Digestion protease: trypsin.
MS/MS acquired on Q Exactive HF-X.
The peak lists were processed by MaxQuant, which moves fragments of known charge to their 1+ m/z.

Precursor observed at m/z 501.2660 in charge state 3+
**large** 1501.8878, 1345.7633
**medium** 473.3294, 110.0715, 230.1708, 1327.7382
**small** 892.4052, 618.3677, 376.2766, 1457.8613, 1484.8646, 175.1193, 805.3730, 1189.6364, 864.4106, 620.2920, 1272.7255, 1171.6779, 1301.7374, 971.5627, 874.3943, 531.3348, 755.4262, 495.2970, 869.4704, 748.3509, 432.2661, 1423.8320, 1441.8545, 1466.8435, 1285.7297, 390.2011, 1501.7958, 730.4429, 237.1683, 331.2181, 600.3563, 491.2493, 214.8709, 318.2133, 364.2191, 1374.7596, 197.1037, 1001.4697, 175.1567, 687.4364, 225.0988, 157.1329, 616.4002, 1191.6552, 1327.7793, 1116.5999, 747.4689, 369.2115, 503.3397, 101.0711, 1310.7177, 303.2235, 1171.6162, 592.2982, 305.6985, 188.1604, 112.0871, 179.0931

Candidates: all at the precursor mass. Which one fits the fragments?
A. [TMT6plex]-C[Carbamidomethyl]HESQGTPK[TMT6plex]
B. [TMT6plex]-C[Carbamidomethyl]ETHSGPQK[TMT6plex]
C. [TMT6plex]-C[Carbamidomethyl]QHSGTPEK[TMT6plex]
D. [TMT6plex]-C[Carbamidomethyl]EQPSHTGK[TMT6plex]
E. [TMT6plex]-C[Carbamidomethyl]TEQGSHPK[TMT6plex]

The answer is E, [TMT6plex]-C[Carbamidomethyl]TEQGSHPK[TMT6plex]. Matched b and y fragment ions: 4 for A, 3 for B, 2 for C, 2 for D and 10 for E.

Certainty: 99%
Matched peaks: 376.2766 = y1+, 473.3294 = y2+, 237.1683 = y2++, 305.6985 = y3++, 390.2011 = b1+, 491.2493 = b2+, 620.2920 = b3+, 748.3509 = b4+, 805.3730 = b5+, 892.4052 = b6+, 369.2115 = y5-NH3++, 874.3943 = b6-H2O+, 592.2982 = a3+, 864.4106 = a6+, 1501.7958 = parent+, 101.0711 = Imm-Q, 110.0715 = Imm-H, 230.1708 = whole tag